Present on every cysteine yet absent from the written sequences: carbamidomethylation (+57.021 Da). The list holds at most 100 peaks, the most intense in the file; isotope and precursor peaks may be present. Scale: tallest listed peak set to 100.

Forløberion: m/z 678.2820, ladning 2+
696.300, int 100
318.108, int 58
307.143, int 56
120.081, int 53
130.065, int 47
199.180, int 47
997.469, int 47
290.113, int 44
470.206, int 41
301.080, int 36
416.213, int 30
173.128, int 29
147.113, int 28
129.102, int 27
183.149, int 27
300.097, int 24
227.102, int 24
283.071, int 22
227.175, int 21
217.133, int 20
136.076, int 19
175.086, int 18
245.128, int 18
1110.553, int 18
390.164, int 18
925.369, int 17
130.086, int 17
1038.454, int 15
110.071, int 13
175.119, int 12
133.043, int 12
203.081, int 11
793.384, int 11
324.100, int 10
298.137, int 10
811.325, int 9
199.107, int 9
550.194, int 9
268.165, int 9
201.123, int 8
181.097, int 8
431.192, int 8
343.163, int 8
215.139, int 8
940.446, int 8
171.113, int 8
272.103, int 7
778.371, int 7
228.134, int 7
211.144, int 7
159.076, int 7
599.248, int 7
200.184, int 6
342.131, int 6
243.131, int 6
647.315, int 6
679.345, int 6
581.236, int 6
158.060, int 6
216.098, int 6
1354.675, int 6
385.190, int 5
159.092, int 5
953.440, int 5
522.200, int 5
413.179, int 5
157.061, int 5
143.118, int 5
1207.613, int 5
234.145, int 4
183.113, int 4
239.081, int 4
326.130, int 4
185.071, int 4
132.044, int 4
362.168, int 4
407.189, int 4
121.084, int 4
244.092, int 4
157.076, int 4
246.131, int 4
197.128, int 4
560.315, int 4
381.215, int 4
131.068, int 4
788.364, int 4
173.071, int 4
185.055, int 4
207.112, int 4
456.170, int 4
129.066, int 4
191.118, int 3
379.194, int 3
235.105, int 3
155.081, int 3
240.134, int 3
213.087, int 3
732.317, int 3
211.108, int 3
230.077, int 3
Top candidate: DW(ox)LNDPEYCK (75%)
Explained peaks:
147.113 → y1
307.143 → y2
470.206 → y3
599.248 → y4
696.300 → y5
811.325 → y6
925.369 → y7
1038.454 → y8
318.108 → b2
431.192 → b3
129.102 → y1-H2O
130.086 → y1-NH3
581.236 → y4-H2O
300.097 → b2-H2O
413.179 → b3-H2O
290.113 → a2
342.131 → int(DPE)
343.163 → int(LND)
390.164 → int(PEY)
456.170 → int(NDPE)
550.194 → int(PEYC)
133.043 → imm. C(cam)
136.076 → imm. Y
159.092 → imm. W

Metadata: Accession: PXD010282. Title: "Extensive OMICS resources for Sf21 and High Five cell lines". Organisms in this study: Spodoptera frugiperda and Trichoplusia ni. Sample details: strain: Sf21; material: cells; extract: tryptic peptides, high pH reversed-phase prefractionated; method: MaxQuant Andromeda peak list, HCD FTMS. The protein sample was treated with trypsin for digestion. These are deconvoluted peaks, so an ion of higher charge, the precursor included, can appear at its 1+ m/z.